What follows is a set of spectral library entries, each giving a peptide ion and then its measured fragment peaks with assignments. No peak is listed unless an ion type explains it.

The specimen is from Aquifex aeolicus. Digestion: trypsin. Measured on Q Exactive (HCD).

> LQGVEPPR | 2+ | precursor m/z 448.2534
- 175.119: 12 = y1
- 242.150: 8 = b2
- 255.144: 4 = y2-NH3
- 272.172: 4 = y2
- 285.155: 5 = QGV internal
- 299.172: 3 = b3
- 351.214: 4 = y3-H2O
- 352.197: 15 = y3-NH3
- 369.224: 100 = y3
- 398.242: 1 = b4
- 439.249: 17 = parent-H2O^2
- 480.256: 5 = y4-H2O
- 498.268: 30 = y4
- 509.273: 3 = b5-H2O
Reliability: 99%

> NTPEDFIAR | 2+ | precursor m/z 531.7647
- 158.092: 5 = y1-NH3
- 175.119: 25 = y1
- 181.096: 6 = TP-H2O internal
- 188.103: 33 = a2
- 199.108: 10 = TP internal
- 209.091: 3 = PE-H2O internal
- 216.098: 16 = b2
- 227.104: 10 = PE internal
- 246.157: 5 = y2
- 342.131: 5 = PED internal
- 359.240: 7 = y3
- 424.219: 56 = y7^2
- 474.744: 4 = y8^2
- 489.200: 3 = PEDF internal
- 489.281: 2 = y4-NH3
- 506.308: 18 = y4
- 522.760: 6 = parent-H2O^2
- 523.257: 7 = parent-H2O^2+i
- 621.338: 33 = y5
- 732.373: 5 = y6-H2O
- 750.377: 30 = y6
- 847.430: 100 = y7
Reliability: 99%

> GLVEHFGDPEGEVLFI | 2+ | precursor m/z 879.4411
- 171.113: 16 = b2
- 261.159: 31 = y2-H2O
- 270.108: 61 = GDP internal
- 279.170: 75 = y2
- 284.123: 26 = PEG internal
- 286.140: 13 = GEV internal
- 413.167: 14 = PEGE internal
- 541.256: 11 = b10^2
- 569.763: 15 = b11^2
- 634.283: 66 = b12^2
- 683.358: 15 = b6
- 683.815: 21 = b13^2
- 837.392: 8 = b8-H2O
- 855.396: 67 = b8
- 1081.492: 23 = b10
- 1138.520: 19 = b11
- 1267.558: 100 = b12
- 1366.622: 71 = b13
- 1479.706: 54 = b14
Reliability: 99%